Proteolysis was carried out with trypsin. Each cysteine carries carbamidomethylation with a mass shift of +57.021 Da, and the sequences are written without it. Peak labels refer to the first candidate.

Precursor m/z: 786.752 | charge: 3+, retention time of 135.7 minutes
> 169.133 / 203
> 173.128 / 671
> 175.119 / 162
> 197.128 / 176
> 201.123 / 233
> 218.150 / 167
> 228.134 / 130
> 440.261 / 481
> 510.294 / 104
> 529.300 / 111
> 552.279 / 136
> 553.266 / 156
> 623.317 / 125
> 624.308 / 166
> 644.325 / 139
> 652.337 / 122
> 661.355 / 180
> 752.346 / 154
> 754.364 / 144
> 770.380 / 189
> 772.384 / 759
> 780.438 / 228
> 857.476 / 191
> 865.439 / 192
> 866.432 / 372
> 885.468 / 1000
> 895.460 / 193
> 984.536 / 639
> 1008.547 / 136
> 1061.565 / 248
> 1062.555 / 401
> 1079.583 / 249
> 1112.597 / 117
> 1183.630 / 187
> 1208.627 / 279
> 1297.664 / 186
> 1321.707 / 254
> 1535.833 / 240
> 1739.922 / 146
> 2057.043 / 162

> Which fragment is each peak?
218.150,y2
552.279,y5
623.317,y6
752.346,y7
865.439,y8
1061.565,y10
529.300,b5
644.325,b6
772.384,b7
885.468,b8
984.536,b9
1112.597,b10
1183.630,b11
1297.664,b12
201.123,y2-NH3
754.364,b7-H2O
895.460,b17-NH3++
857.476,a8
169.133,internal PV-CO
197.128,internal PV
228.134,internal VQ
510.294,internal PVLEA

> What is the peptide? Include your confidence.
KGTLEDQIVQANPVLEAYGNAK
Confidence in the match: highly likely, 90%

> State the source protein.
Paramyosin (A0A3Q0KIP4), residues 206 to 227 (other genes whose proteins hold it: 2).